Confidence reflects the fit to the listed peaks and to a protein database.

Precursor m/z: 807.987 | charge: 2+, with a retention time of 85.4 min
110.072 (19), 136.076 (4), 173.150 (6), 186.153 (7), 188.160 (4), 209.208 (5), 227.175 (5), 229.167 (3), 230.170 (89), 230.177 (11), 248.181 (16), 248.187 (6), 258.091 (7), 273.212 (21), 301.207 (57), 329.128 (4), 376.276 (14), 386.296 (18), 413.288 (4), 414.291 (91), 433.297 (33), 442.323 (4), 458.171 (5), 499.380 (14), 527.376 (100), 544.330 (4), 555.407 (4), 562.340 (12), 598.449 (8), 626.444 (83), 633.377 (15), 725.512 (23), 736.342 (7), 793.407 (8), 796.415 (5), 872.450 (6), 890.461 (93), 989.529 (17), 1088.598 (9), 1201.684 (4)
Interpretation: [TMT6plex]-ALIVVPC[Carbamidomethyl]AEGK[TMT6plex] - confident
Molecular formula: C67[13C]8H129N15[15N]2O19S
Theoretical neutral mass: 1613.9580 Da
Share of listed intensity explained: 87%
Bond coverage: 10 of 10
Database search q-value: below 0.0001
Species: Homo sapiens
Explained peaks:
m/z 376.276: y1
m/z 433.297: y2
m/z 562.340: y3
m/z 633.377: y4
m/z 793.407: y5
m/z 890.461: y6
m/z 989.529: y7
m/z 1088.598: y8
m/z 1201.684: y9
m/z 301.207: b1
m/z 414.291: b2
m/z 527.376: b3
m/z 626.444: b4
m/z 725.512: b5
m/z 544.330: y3-18
m/z 872.450: y6-18
m/z 273.212: a1
m/z 386.296: a2
m/z 499.380: a3
m/z 598.449: a4
m/z 227.175: internal LI
m/z 258.091: internal PC[Carbamidomethyl]
m/z 329.128: internal PC[Carbamidomethyl]A
m/z 458.171: internal PC[Carbamidomethyl]AE
m/z 230.170: tag ion

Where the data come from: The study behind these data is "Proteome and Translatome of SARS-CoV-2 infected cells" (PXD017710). Species: Homo sapiens. Experimental condition: run type: fraction series; material: cells; fraction: 6. Protein cleavage by trypsin. Fragmentation was carried out by HCD, with Q Exactive HF as the instrument.